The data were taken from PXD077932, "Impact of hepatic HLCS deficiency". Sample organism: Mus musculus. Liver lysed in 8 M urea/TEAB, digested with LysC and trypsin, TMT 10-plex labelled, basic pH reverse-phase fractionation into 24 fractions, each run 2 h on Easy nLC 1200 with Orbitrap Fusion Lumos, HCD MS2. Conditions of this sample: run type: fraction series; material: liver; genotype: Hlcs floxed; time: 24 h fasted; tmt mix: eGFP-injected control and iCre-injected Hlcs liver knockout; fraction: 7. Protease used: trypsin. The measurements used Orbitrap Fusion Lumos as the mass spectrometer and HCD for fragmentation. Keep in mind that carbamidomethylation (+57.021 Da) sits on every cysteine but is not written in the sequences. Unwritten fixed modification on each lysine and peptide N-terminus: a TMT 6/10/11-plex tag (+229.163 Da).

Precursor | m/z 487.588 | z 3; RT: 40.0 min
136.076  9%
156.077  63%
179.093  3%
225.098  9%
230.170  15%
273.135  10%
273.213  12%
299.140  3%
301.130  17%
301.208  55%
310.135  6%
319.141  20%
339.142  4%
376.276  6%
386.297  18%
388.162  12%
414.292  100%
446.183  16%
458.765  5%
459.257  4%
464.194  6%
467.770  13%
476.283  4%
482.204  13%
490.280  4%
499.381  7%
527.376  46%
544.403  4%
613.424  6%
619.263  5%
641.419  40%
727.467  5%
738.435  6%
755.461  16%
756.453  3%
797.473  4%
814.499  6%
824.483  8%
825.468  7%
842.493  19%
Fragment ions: 156.077 y1; 319.141 y2; 482.204 y3; 619.263 y4; 310.135 y4²⁺; 301.208 b1; 414.292 b2; 527.376 b3; 641.419 b4; 755.461 b5; 842.493 b6; 490.280 b7²⁺; 301.130 y2-H2O; 464.194 y3-H2O; 738.435 b5-NH3; 824.483 b6-H2O; 825.468 b6-NH3; 273.213 a1; 386.297 a2; 499.381 a3; 613.424 a4; 727.467 a5; 814.499 a6; 225.098 int SH; 339.142 int NSH; 388.162 int SHY; 136.076 Imm-Y; 230.170 intact tag
Shortlist:
* ALLNNSHYYH: confident, 99%
Modifications: only the fixed ones
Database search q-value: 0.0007
Measured neutral mass: 1459.742 Da
Cleavage: one end was not made by the enzyme
Order taken from the database: none